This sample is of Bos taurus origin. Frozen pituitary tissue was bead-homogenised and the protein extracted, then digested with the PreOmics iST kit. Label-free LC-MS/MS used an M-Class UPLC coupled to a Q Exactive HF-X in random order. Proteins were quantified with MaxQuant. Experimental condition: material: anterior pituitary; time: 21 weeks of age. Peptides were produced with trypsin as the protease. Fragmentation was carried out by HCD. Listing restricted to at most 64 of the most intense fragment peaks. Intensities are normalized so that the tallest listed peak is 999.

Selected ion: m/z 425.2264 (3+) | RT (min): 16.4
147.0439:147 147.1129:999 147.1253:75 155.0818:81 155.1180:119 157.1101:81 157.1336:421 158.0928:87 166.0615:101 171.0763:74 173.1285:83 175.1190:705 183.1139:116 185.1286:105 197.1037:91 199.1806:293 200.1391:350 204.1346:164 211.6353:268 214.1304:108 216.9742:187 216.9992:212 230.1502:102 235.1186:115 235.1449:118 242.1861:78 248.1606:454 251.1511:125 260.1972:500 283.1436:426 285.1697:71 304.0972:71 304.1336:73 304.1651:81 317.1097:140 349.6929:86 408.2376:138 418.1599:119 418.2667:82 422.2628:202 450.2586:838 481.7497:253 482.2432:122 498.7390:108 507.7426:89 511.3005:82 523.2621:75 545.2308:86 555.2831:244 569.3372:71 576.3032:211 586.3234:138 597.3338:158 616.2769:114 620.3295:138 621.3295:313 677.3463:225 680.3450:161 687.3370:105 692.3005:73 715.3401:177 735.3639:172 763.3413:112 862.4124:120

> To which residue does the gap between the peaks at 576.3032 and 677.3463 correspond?
Observed 101.0431, residue mass 101.0477, matched to threonine (T).

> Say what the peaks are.
147.1129  y1
197.1037  b2-NH3
214.1304  b2
242.1861  y2-H2O
260.1972  y2
317.1097  internal SND
349.6929  b6++
418.1599  internal TSND
422.2628  a4
450.2586  b4
498.7390  b9-H2O++
507.7426  b9++
555.2831  b10-H2O++
576.3032  y5
597.3338  b5
677.3463  y6

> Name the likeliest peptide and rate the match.
GRVHFTSNDLK, probability 0.99

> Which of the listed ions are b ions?
b2, b4, b5, b6 and b9.

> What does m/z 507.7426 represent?
mz=507.7426; ion=b9++; description=the first 9 residues (GRVHFTSND), charge 2+